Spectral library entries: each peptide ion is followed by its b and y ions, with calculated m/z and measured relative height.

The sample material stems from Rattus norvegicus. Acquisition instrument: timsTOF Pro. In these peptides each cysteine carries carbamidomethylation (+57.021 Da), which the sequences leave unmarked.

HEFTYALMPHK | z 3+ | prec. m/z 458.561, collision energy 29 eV
267.109|0.683 [b2]
284.172|0.505 [y2]
381.224|0.723 [y3]
414.177|0.634 [b3]
430.228|0.416 [y7++]
512.265|1.000 [y4]
515.225|0.614 [b4]
625.349|0.277 [y5]
696.386|0.337 [y6]
749.325|0.555 [b6]
862.409|0.386 [b7]
1090.503|0.089 [b9]

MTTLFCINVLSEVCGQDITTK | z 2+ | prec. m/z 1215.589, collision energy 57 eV
248.160|0.723 [y2]
349.208|0.904 [y3]
462.292|0.566 [y4]
577.319|0.590 [y5]
705.378|1.000 [y6]
754.326|0.735 [b6]
762.399|0.759 [y7]
867.410|0.337 [b7]
922.430|0.843 [y8]
981.453|0.434 [b8]
1021.498|0.446 [y9]
1080.522|0.313 [b9]
1150.541|0.675 [y10]
1193.606|0.590 [b10]
1237.573|0.904 [y11]
1350.657|0.675 [y12]
1508.749|0.832 [b13]

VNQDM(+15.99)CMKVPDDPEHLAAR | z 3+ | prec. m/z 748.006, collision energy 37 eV
317.193|0.556 [y3]
397.219|0.970 [y7++]
430.277|0.376 [y4]
454.733|0.812 [y8++]
457.204|0.669 [b4]
512.206|0.639 [b8++]
560.773|1.000 [y10++]
567.336|0.083 [y5]
667.781|0.767 [b11++]
674.354|0.421 [y12++]
696.379|0.481 [y6]
725.294|0.534 [b12++]
793.432|0.384 [y7]
838.342|0.195 [b14++]
893.408|0.714 [y15++]
908.458|0.466 [y8]
950.921|0.511 [y16++]
1014.950|0.729 [y17++]
1023.406|0.293 [b8]
1023.485|0.331 [y9]
1071.972|0.346 [y18++]
1120.538|0.414 [y10]
1122.474|0.263 [b9]

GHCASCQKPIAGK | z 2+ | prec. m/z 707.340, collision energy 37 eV
355.118|0.796 [b3]
426.155|0.925 [b4]
485.308|0.656 [y5]
613.403|0.602 [y6]
741.462|1.000 [y7]
801.277|0.215 [b7]
929.372|0.688 [b8]
988.524|0.097 [y9]
1059.562|0.548 [y10]
1139.508|0.882 [b10]
1219.592|0.709 [y11]

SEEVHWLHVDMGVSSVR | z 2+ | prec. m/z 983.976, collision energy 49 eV
448.251|0.681 [y4]
582.252|1.000 [b5]
735.382|0.328 [y7]
768.331|0.741 [b6]
881.415|0.509 [b7]
1018.474|0.517 [b8]
1086.536|0.733 [y10]
1117.542|0.474 [b9]
1199.620|0.284 [y11]
1232.569|0.310 [b10]

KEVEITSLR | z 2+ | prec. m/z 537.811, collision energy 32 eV
357.213|0.777 [b3]
589.367|0.660 [y5]
599.340|0.543 [b5]
700.388|0.622 [b6]
718.409|0.398 [y6]
817.478|1.000 [y7]
900.504|0.379 [b8]
946.520|0.757 [y8]

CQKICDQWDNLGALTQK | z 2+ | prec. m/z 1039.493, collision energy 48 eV
376.219|0.626 [y3]
489.303|0.701 [y4]
530.276|0.607 [b4]
617.362|0.664 [y6]
690.306|0.187 [b5]
730.446|1.000 [y7]
805.333|0.327 [b6]
844.489|0.383 [y8]
933.392|0.486 [b7]
959.516|0.374 [y9]
1145.595|0.393 [y10]
1234.498|0.626 [b9]
1273.654|0.776 [y11]
1348.541|0.280 [b10]

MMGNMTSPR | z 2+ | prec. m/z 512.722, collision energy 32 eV
272.172|0.412 [y2]
359.204|0.830 [y3]
460.251|0.352 [y4]
591.292|1.000 [y5]
705.335|0.428 [y6]
762.356|0.874 [y7]
850.326|0.341 [b8]
893.397|0.676 [y8]